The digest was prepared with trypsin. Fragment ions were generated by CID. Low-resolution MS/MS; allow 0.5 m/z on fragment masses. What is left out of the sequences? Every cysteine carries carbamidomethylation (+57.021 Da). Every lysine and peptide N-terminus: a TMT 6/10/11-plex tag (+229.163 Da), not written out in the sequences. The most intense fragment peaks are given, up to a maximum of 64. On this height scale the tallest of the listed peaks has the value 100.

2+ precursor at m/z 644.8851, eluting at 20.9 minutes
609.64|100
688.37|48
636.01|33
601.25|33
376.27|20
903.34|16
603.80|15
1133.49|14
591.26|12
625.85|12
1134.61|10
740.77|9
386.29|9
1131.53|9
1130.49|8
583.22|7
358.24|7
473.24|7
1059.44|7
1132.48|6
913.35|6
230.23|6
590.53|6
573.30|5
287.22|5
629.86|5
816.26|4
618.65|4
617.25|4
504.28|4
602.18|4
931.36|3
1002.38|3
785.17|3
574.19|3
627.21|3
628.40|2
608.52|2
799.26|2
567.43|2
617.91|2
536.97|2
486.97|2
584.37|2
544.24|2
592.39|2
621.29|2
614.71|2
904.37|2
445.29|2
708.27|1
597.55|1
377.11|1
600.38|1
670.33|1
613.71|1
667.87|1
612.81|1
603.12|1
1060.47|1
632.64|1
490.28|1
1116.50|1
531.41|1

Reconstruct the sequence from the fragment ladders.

Given a precursor m/z of 644.8851 and a charge of 2+, the neutral mass equals 1287.756 Da.

y series from the C-terminal end, starting value H2O + H+ (19.018):
y1 376.27: +357.25 = K(+229.16)
y2 504.28: +128.01 = Q
y3 591.26: +86.98 = S
y4 688.37: +97.11 = P
y5 816.26: +127.89 = Q
y6 903.34: +87.08 = S
y7 1002.38: +99.04 = V
Subtracting the last y ion from MH+: 286.38 = G with the terminal +229.16

For the b series, read from the N-terminus and start from a proton (1.007):
b1 287.22: +286.21 = G with the terminal +229.16
b2 386.29: +99.07 = V
b3 473.24: +86.95 = S
b4 601.25: +128.01 = Q
b 913.35: +312.10 = maybe R + R
MH+ less water exceeds the last b ion by 357.40, corresponding to K(+229.16)

Match: GVSQPSQK, calculated mass 1287.755 Da.

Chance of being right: 99%
Fragment annotation:
376.27 y(1) +K
504.28 y(2) +Q
591.26 y(3) +S
688.37 y(4) +P
816.26 y(5) +Q
903.34 y(6) +S
1002.38 y(7) +V
287.22 b(1) +G
386.29 b(2) +V
473.24 b(3) +S
601.25 b(4) +Q
913.35 b(7) +PSQ
799.26 y(5)-NH3
583.22 b(4)-H2O
636.01 prec-H2O++
377.11 y(1) 13C
592.39 y(3) 13C
602.18 b(4) 13C
904.37 y(6) 13C